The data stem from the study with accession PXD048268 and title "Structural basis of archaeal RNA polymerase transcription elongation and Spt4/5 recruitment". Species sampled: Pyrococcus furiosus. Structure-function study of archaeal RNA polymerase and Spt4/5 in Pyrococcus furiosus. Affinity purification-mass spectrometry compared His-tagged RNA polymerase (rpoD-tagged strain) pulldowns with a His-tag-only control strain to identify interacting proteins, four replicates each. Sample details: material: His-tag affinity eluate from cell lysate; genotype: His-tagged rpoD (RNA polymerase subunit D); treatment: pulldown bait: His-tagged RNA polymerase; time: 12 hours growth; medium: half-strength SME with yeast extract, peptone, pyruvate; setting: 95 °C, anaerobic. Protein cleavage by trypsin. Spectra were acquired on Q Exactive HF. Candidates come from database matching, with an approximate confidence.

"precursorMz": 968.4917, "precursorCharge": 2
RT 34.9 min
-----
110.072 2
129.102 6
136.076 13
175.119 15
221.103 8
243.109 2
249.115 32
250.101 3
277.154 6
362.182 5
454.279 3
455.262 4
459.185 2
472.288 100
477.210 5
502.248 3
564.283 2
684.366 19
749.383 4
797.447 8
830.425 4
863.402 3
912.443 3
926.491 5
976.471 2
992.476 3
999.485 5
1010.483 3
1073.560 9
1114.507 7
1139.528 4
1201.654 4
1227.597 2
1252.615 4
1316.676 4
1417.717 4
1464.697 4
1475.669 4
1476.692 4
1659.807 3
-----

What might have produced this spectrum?
#1 YLGGQTDKFEIPDPTVR - 99%

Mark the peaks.
175.119 → y1+
472.288 → y4+
684.366 → y6+
797.447 → y7+
926.491 → y8+
1073.560 → y9+
1201.654 → y10+
1316.676 → y11+
1417.717 → y12+
1659.807 → y15+
830.425 → y15++
277.154 → b2+
1010.483 → b9+
1139.528 → b10+
1252.615 → b11+
1464.697 → b13+
454.279 → y4-H2O+
455.262 → y4-NH3+
992.476 → b9-H2O+
243.109 → internal GGQ
136.076 → imm(Y)

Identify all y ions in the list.
y1, y4, y6, y7, y8, y9, y10, y11, y12 and y15.